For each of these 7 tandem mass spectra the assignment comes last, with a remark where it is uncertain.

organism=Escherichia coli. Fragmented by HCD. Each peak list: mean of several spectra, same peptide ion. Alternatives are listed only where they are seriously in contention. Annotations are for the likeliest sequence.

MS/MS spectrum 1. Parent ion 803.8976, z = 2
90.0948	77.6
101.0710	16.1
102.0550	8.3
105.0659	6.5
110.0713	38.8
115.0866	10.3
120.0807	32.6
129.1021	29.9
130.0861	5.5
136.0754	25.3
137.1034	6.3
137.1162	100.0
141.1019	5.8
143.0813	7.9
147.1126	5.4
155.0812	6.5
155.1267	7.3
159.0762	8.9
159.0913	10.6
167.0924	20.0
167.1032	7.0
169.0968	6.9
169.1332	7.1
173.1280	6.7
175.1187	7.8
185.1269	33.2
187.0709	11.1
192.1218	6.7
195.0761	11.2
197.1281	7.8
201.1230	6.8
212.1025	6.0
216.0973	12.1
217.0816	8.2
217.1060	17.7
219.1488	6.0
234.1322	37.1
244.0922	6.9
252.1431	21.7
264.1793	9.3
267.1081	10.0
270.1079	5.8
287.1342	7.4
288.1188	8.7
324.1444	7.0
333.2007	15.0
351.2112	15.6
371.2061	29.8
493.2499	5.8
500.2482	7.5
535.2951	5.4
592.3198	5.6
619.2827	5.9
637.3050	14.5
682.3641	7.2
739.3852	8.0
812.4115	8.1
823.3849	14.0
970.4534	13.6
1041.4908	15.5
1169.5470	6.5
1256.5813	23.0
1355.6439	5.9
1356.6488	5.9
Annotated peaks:
185.13 y1 +R[Label:13C(6)15N(4)]
371.21 y2 +W
500.25 y3 +E
637.31 y4 +H
823.38 y5 +W
1041.49 y7 +AF
1169.55 y8 +Q
1256.58 y9 +S
1355.64 y10 +V
252.14 b2 +DK[Label:13C(6)15N(2)]
351.21 b3 +V
234.13 b2-H2O
333.20 b3-H2O
287.13 int. SQA
101.07 imm Q
102.06 imm E
110.07 imm H
120.08 imm F
159.09 imm W
1356.65 y10 iso1
Proposed peptide: DK[Label:13C(6)15N(2)]VSQAFWHEWR[Label:13C(6)15N(4)] (99%)
Matched intensity: 39%
Backbone bonds with an ion: 9 of 11

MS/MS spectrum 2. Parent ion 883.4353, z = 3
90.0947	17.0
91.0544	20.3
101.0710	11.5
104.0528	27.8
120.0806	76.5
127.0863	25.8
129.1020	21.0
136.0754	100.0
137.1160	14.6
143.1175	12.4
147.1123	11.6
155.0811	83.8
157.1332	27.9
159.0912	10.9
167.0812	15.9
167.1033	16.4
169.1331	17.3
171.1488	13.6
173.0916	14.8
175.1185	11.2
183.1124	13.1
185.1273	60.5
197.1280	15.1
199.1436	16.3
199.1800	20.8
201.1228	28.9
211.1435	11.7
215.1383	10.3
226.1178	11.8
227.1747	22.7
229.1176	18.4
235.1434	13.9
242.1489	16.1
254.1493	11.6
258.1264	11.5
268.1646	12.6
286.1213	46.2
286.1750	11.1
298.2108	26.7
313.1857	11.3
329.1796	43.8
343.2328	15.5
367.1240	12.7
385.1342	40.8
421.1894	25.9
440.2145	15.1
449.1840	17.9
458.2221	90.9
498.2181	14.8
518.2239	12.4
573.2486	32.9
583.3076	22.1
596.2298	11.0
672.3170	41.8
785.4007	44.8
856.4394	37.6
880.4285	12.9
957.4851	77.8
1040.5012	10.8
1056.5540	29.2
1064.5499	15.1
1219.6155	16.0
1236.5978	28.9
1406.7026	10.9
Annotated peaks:
449.18 y4
185.13 b2 +AI
1040.50 b10
157.13 a2
104.05 imm M
120.08 imm F
136.08 imm Y
Proposed peptide: AIFPNPN[Deamidated]GDLLPGMYVTALVDEGSR[Deamidated] (50%); alternatively AIFPN[Deamidated]PNGDLLPGMYVTALVDEGSR[Deamidated] (5%)
Localization is not certain.

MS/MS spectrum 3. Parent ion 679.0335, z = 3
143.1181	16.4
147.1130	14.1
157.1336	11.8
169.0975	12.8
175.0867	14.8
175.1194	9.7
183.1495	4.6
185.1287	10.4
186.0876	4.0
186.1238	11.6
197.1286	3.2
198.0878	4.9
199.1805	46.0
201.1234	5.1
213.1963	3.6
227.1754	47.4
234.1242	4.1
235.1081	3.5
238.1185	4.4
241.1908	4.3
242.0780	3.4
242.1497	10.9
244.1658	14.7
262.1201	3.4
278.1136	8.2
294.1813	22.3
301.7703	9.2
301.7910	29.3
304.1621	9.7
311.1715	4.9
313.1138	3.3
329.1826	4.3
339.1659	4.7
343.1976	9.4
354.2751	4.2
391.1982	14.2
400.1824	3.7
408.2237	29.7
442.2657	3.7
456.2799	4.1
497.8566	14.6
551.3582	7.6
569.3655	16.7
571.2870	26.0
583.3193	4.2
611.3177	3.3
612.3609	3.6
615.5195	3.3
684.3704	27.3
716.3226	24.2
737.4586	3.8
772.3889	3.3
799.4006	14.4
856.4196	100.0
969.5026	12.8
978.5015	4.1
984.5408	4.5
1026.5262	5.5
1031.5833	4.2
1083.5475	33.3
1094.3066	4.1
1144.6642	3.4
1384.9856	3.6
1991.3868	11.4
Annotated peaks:
147.11 y1 +K
294.18 y2 +F
408.22 y3 +N
571.29 y4 +Y
684.37 y5 +L
799.40 y6 +D
856.42 y7 +G
969.50 y8 +I
1026.53 y9 +G
1083.55 y10 +G
227.18 b2 +IL
354.28 b3 +I[Methyl]
569.37 b5 +NT
737.46 b7 +PA
391.20 y3-NH3
551.36 b5-H2O
199.18 a2
169.10 int. PA
186.09 int. QG
213.20 int. LI[Methyl]-CO
234.12 int. NF-CO
241.19 int. LI[Methyl]
242.15 int. I[Methyl]N
262.12 int. NF
278.11 int. YN
343.20 int. I[Methyl]NT
456.28 int. LI[Methyl]NT
Proposed peptide: ILI[Methyl]NTPASQGGIGDLYNFK (99%)
Matched intensity: 63%
Backbone bonds with an ion: 14 of 18

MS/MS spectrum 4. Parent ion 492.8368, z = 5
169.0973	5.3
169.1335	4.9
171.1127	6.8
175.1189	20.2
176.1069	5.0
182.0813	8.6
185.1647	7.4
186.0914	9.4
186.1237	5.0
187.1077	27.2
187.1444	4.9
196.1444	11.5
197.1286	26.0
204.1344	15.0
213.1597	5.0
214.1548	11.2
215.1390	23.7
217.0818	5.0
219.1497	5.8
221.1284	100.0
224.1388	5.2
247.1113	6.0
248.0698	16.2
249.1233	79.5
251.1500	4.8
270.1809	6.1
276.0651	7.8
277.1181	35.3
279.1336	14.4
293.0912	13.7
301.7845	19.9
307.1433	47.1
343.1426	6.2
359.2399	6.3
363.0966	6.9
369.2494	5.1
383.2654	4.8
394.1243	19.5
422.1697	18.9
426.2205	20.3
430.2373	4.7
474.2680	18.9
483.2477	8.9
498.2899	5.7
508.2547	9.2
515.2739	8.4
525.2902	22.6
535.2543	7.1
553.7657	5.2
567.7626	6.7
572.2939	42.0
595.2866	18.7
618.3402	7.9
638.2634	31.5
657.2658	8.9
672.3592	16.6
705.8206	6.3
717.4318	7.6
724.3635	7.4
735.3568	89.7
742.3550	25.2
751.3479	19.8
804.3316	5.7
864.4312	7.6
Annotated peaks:
204.13 y2 +GK
307.14 y3 +C
422.17 y4 +D
535.25 y5 +L
638.26 y6 +C
751.35 y7 +I
864.43 y8 +L
187.11 b2 +SV
186.12 y2-H2O
169.10 b2-H2O
Proposed peptide: SVFELTQQHHHDHLICLDCGK (90%)
Matched intensity: 18%
Backbone bonds with an ion: 8 of 20

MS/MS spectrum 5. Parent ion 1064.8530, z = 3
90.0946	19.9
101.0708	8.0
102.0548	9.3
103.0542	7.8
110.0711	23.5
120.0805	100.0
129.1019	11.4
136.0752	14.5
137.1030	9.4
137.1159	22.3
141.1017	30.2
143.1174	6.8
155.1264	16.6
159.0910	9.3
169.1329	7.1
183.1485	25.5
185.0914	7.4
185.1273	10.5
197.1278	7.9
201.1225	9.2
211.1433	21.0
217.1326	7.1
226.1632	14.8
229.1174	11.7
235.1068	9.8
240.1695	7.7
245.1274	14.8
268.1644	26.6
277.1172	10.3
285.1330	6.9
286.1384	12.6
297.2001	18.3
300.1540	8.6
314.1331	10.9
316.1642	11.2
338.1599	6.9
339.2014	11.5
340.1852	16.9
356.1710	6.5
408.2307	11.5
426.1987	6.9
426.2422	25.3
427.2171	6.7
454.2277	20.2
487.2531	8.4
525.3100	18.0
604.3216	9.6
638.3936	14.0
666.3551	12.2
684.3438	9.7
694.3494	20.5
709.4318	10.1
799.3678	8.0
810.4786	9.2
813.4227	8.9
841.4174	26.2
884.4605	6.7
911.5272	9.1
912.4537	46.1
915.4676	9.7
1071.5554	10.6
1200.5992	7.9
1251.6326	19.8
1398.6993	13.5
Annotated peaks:
110.07 y2^2 +AK[Deamidated]
229.12 b2 +LD
286.14 b3 +G
694.35 b7
841.42 b8 +F
912.45 b9 +A
1251.63 b12 +PLE
426.20 b5-H2O
201.12 a2
666.36 a7
813.42 a8
884.46 a9
268.16 int. PAV
300.15 int. VEA
316.16 int. FAP
339.20 int. PAVA
340.19 int. PLE
356.17 int. HFA
454.23 int. PAVAD
102.05 imm E
120.08 imm F
Proposed peptide: LDGASLHFAPLEF[Deamidated]PAVADFEC[Carbamidomethyl]TTALVEAAK[Deamidated] (60%)

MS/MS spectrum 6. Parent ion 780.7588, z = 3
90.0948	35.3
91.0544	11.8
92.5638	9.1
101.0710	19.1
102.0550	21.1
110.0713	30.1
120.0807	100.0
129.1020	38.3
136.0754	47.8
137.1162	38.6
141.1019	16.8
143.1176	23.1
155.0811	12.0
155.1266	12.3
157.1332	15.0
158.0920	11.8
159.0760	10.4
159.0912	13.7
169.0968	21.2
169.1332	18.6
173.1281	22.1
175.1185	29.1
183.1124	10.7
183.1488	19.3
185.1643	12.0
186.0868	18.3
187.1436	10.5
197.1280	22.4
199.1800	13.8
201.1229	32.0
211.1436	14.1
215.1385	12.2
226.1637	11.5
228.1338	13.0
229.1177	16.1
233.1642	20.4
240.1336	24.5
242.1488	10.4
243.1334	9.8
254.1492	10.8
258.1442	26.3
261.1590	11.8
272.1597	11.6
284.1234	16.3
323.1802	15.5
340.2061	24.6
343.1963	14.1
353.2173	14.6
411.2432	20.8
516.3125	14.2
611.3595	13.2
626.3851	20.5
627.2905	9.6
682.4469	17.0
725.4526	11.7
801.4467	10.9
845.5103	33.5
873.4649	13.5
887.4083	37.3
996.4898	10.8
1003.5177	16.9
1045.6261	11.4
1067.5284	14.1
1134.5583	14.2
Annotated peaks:
682.45 y6
845.51 y7 +Y
1045.63 y9 +SI
627.29 b6
996.49 b11
1067.53 b12 +A
102.06 imm E
110.07 imm H
136.08 imm Y
Proposed peptide: SMTGHLLGAAGAVESIYSILALR[Label:13C(6)15N(4)] (90%)
Matched intensity: 16%
Backbone bonds with an ion: 6 of 22

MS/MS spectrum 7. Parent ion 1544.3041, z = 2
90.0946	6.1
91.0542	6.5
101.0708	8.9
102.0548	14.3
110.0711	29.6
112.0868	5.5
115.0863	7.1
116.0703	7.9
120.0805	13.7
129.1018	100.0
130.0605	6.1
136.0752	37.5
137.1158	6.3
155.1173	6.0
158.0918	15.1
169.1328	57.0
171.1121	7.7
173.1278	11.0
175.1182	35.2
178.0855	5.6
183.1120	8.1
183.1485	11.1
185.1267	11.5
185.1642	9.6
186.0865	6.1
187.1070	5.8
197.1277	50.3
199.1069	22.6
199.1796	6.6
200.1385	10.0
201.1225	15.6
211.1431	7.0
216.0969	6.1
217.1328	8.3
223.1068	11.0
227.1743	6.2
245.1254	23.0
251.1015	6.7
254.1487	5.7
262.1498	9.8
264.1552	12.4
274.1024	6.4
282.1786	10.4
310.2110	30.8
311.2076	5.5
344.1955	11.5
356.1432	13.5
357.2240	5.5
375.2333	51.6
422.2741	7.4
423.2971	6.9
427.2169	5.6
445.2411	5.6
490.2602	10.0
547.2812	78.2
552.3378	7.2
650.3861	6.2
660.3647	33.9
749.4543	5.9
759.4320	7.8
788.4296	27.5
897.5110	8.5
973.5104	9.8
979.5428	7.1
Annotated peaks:
175.12 y1 +R
262.15 y2 +S
375.23 y3 +L
490.26 y4 +D
547.28 y5 +G
660.36 y6 +I
759.43 y7 +V
197.13 b2 +PV
310.21 b3 +L
423.30 b4 +L
552.34 b5 +E
158.09 y1-NH3
245.13 y2-NH3
357.22 y3-H2O
169.13 a2
171.11 int. IG
173.13 int. LS-CO
183.11 int. LS-H2O
183.15 int. PI-CO
199.11 int. TP
199.18 int. LL-CO
201.12 int. LS
211.14 int. PI
216.10 int. NT
227.17 int. LL
274.10 int. TGD
356.14 int. PEE
427.22 int. VETP
102.05 imm E
112.09 imm R-NH3
Proposed peptide: PVLLEPIMK[Label:13C(6)15N(2)]VEVETPEENTGDVIGDLSR (90%)
Matched intensity: 57%
Backbone bonds with an ion: 11 of 27